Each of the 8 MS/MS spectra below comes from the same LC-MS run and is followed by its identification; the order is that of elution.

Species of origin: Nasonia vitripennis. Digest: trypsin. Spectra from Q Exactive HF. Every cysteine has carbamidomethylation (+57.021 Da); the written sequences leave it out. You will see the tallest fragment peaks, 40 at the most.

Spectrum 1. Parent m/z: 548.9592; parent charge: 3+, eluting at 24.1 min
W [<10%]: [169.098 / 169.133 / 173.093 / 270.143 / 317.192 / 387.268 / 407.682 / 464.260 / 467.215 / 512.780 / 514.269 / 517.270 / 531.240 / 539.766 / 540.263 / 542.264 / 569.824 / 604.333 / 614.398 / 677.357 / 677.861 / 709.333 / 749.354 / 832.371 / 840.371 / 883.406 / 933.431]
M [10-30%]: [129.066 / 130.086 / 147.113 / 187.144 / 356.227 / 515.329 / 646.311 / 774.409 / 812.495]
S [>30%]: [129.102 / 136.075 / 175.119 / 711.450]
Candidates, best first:
* GRKGDCSATPVQLVR with an M+1 precursor (firm, 99%)
Bonds covered: 7 of 14
Assignments:
175.119	y(1)
387.268	y(3)
515.329	y(4)
614.398	y(5)
711.450	y(6)
356.227	y(6)^2+
812.495	y(7)
514.269	b(5)
832.371	b(8)
933.431	b(9)
467.215	b(9)^2+
407.682	b(8)-H2O^2+
173.093	internal AT
270.143	internal ATP

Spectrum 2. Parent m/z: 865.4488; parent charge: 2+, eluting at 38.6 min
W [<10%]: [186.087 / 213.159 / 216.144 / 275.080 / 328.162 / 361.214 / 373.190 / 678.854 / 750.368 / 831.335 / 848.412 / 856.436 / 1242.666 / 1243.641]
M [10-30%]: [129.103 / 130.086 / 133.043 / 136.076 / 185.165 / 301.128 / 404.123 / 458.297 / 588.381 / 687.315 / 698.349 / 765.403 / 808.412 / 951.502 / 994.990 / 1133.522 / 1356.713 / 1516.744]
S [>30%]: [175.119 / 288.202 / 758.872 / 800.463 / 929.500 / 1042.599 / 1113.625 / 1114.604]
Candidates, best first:
* IVCNEAIEPDKVSVR with an M+1 precursor (firm, 99%)
Bonds covered: 11 of 14
Assignments:
175.119	y(1)
361.214	y(3)
588.381	y(5)
800.463	y(7)
929.500	y(8)
1042.599	y(9)
1113.625	y(10)
1242.666	y(11)
1356.713	y(12)
678.854	y(12)^2+
1516.744	y(13)
758.872	y(13)^2+
808.412	y(14)^2+
213.159	b(2)
373.190	b(3)
687.315	b(6)
750.368	y(13)-NH3^2+
185.165	a(2)
856.436	prec-NH3^2+
275.080	internal CN
404.123	internal CNE
133.043	immonium C(cam)

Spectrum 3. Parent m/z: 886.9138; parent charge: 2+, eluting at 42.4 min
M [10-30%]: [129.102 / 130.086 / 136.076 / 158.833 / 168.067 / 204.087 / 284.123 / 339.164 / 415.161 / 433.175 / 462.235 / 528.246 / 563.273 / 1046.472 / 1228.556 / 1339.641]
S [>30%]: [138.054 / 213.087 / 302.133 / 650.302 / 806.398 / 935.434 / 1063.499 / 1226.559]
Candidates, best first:
* ETAMLYQEGVSTSNNK with an M+1 precursor (firm, 99%)
Bonds covered: 9 of 15
Assignments:
462.235	y(4)
563.273	y(5)
650.302	y(6)
806.398	y(8)
935.434	y(9)
1063.499	y(10)
1226.559	y(11)
1339.641	y(12)
302.133	b(3)
433.175	b(4)
129.102	y(1)-H2O
130.086	y(1)-NH3
1046.472	y(10)-NH3
213.087	b(2)-H2O
284.123	b(3)-H2O
415.161	b(4)-H2O
528.246	b(5)-H2O
136.076	immonium Y

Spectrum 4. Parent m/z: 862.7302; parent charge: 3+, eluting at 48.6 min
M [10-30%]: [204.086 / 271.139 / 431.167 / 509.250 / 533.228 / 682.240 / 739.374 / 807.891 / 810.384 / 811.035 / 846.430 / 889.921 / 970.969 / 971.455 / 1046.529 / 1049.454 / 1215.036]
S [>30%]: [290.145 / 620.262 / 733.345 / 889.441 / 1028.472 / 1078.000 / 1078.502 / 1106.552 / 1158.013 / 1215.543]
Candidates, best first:
* GVNCVDYYHGGEKPYLISGADDR with an M+1 precursor (firm, 99%)
Bonds covered: 14 of 22
Assignments:
290.145	y(2)
533.228	y(5)
620.262	y(6)
733.345	y(7)
846.430	y(8)
1106.552	y(10)
739.374	y(14)^2+
807.891	y(15)^2+
889.441	y(16)^2+
970.969	y(17)^2+
1028.472	y(18)^2+
1078.000	y(19)^2+
1158.013	y(20)^2+
1215.036	y(21)^2+
271.139	b(3)
431.167	b(4)
1078.502	y(19)^2+ iso1
1215.543	y(21)^2+ iso1

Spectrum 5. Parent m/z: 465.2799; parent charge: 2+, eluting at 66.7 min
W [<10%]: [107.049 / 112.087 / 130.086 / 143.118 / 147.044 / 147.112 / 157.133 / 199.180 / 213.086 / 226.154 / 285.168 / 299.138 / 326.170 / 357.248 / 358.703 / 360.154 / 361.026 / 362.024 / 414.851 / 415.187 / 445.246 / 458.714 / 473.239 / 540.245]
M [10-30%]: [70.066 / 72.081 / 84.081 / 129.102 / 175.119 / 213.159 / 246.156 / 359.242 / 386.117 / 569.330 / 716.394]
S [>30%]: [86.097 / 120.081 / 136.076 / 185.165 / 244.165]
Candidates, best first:
* LVFPDIPK with an M+1 precursor (firm, 99%)
Bonds covered: 5 of 7
Assignments:
147.112	y(1)
244.165	y(2)
357.248	y(3)
569.330	y(5)
285.168	y(5)^2+
716.394	y(6)
358.703	y(6)^2+
213.159	b(2)
129.102	y(1)-H2O
130.086	y(1)-NH3
226.154	y(2)-H2O
185.165	a(2)
213.086	internal PD
326.170	internal PDI
360.154	internal FPD
473.239	internal FPDI
70.066	immonium P
72.081	immonium V
84.081	immonium K-NH3
86.097	immonium L/I
120.081	immonium F

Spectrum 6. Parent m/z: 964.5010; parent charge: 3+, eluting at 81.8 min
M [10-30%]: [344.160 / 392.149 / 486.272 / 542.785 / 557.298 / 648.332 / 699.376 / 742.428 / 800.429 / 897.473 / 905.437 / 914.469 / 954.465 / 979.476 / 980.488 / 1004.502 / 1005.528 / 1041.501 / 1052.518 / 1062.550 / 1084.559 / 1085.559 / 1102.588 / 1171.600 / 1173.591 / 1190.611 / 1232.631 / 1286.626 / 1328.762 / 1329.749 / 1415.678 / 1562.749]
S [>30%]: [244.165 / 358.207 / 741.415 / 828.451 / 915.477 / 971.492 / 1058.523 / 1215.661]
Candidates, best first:
* ALKEVAEPYTIIFEDISGNTNVQNPK with an M+1 precursor (firm, 99%)
Bonds covered: 15 of 25
Assignments:
244.165	y(2)
358.207	y(3)
486.272	y(4)
699.376	y(6)
800.429	y(7)
914.469	y(8)
971.492	y(9)
1058.523	y(10)
1171.600	y(11)
1286.626	y(12)
1415.678	y(13)
1562.749	y(14)
741.415	b(7)
1102.588	b(10)
1215.661	b(11)
1328.762	b(12)
954.465	y(9)-NH3
1041.501	y(10)-NH3
1084.559	b(10)-H2O
1085.559	b(10)-NH3
542.785	b(10)-H2O^2+
980.488	b(18)-NH3^2+
392.149	internal FED
915.477	y(8) iso1

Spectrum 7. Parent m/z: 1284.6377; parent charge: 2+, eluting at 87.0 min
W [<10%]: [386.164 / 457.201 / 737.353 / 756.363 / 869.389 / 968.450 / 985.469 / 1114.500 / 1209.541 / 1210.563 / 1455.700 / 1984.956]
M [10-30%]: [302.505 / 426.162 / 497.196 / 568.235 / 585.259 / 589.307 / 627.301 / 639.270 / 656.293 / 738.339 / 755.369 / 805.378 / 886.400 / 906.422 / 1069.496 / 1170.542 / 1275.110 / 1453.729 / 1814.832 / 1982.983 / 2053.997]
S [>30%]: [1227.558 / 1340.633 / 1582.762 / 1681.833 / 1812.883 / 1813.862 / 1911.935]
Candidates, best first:
* QGEQAAAVMVELLGTYTSENASAAR with an M+1 precursor (good, 90%)
Bonds covered: 14 of 24
Assignments:
589.307	y(6)
805.378	y(8)
906.422	y(9)
1069.496	y(10)
1170.542	y(11)
1227.558	y(12)
1340.633	y(13)
1453.729	y(14)
1582.762	y(15)
1681.833	y(16)
1812.883	y(17)
1911.935	y(18)
1982.983	y(19)
2053.997	y(20)
585.259	b(6)
656.293	b(7)
755.369	b(8)
886.400	b(9)
985.469	b(10)
1114.500	b(11)
1209.541	y(12)-H2O
426.162	b(4)-NH3
497.196	b(5)-NH3
568.235	b(6)-NH3
639.270	b(7)-NH3
737.353	b(8)-H2O
738.339	b(8)-NH3
869.389	b(9)-NH3
968.450	b(10)-NH3
1210.563	b(12)-NH3
1275.110	prec-H2O^2+
386.164	internal GEQA

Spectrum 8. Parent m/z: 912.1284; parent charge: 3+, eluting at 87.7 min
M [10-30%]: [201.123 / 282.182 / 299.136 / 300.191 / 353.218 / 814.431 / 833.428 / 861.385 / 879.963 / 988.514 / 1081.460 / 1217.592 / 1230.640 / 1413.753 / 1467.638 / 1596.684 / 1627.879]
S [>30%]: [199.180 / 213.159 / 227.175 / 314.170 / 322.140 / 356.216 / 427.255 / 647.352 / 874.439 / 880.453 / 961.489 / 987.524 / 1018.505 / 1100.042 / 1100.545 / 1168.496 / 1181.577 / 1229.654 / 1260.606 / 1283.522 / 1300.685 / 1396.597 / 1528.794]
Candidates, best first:
* IVSAYYNYMVDIAEILGADREQAK with an M+2 precursor (firm, 99%)
Bonds covered: 14 of 23
Assignments:
874.439	y(8)
987.524	y(9)
1229.654	y(11)
1300.685	y(12)
1413.753	y(13)
1528.794	y(14)
1627.879	y(15)
814.431	y(15)^2+
879.963	y(16)^2+
961.489	y(17)^2+
1018.505	y(18)^2+
1100.042	y(19)^2+
1181.577	y(20)^2+
1260.606	y(22)^2+
213.159	b(2)
300.191	b(3)
201.123	y(2)-NH3
282.182	b(3)-H2O
353.218	b(4)-H2O
199.180	internal IL-CO
227.175	internal IL
314.170	internal IAE
322.140	internal SAY
356.216	internal EIL
427.255	internal IAEI
1100.545	y(19)^2+ iso1